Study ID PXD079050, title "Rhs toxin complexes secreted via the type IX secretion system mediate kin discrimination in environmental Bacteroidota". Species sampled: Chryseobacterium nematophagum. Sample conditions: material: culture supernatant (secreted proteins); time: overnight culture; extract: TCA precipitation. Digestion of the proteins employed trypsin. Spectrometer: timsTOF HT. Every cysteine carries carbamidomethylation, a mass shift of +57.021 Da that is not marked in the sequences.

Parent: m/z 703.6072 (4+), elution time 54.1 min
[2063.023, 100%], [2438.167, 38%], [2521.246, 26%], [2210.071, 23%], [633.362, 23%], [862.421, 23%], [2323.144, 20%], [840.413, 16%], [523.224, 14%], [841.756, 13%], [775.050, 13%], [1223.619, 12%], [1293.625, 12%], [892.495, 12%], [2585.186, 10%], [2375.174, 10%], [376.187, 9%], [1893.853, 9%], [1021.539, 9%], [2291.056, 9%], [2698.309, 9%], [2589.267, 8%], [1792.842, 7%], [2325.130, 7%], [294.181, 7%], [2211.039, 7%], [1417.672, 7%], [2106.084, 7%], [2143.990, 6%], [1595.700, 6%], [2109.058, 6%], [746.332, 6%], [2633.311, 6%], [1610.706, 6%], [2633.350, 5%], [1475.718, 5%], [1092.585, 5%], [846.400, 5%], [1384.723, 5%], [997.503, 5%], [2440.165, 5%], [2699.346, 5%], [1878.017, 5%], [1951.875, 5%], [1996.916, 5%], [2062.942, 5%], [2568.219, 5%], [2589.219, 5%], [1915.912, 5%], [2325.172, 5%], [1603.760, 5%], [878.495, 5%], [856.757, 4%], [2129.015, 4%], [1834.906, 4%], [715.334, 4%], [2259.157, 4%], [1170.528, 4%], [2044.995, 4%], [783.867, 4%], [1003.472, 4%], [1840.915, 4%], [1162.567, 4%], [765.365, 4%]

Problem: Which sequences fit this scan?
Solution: LLFDLM[Oxidation]PQLKEEDMAEMKPIEFK 95%

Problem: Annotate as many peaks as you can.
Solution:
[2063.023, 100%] y17, [2438.167, 38%] y20, [2521.246, 26%] y21-64, [2210.071, 23%] y18, [633.362, 23%] y5, [862.421, 23%] y21^3+, [2323.144, 20%] y19, [840.413, 16%] ?, [523.224, 14%] internal FDLM[Oxidation], [841.756, 13%] ?, [775.050, 13%] y19^3+, [1223.619, 12%] y10, [1293.625, 12%] ?, [892.495, 12%] y7, [2585.186, 10%] ?, [2375.174, 10%] ?, [376.187, 9%] internal LFD, [1893.853, 9%] ?, [1021.539, 9%] y8, [2291.056, 9%] ?, [2698.309, 9%] y22, [2589.267, 8%] ?, [1792.842, 7%] ?, [2325.130, 7%] ?, [294.181, 7%] y2, [2211.039, 7%] ?, [1417.672, 7%] ?, [2106.084, 7%] ?, [2143.990, 6%] ?, [1595.700, 6%] ?, [2109.058, 6%] ?, [746.332, 6%] ?, [2633.311, 6%] ?, [1610.706, 6%] ?, [2633.350, 5%] ?, [1475.718, 5%] ?, [1092.585, 5%] y9, [846.400, 5%] ?, [1384.723, 5%] ?, [997.503, 5%] ?, [2440.165, 5%] ?, [2699.346, 5%] ?, [1878.017, 5%] ?, [1951.875, 5%] ?, [1996.916, 5%] ?, [2062.942, 5%] ?, [2568.219, 5%] y21-17, [2589.219, 5%] ?, [1915.912, 5%] ?, [2325.172, 5%] ?, [1603.760, 5%] ?, [878.495, 5%] ?, [856.757, 4%] ?, [2129.015, 4%] ?, [1834.906, 4%] ?, [715.334, 4%] ?, [2259.157, 4%] y19-64, [1170.528, 4%] ?, [2044.995, 4%] y17-18, [783.867, 4%] ?, [1003.472, 4%] ?, [1840.915, 4%] ?, [1162.567, 4%] ?, [765.365, 4%] ?

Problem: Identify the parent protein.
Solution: S9 family peptidase (D1632_12775, A0A3M7L6X9), residues 391 to 413; number of other genes with the same peptide: 1.

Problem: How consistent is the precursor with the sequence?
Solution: Calc. m/z 703.6059, error +1.9 ppm.

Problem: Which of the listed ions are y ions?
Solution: y2, y5, y7, y8, y9, y10, y17, y18, y19, y20, y21 and y22.

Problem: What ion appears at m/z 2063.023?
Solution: The peak at m/z 2063.023 belongs to y17, i.e. the last 17 residues (PQLKEEDMAEMKPIEFK), charge 1+.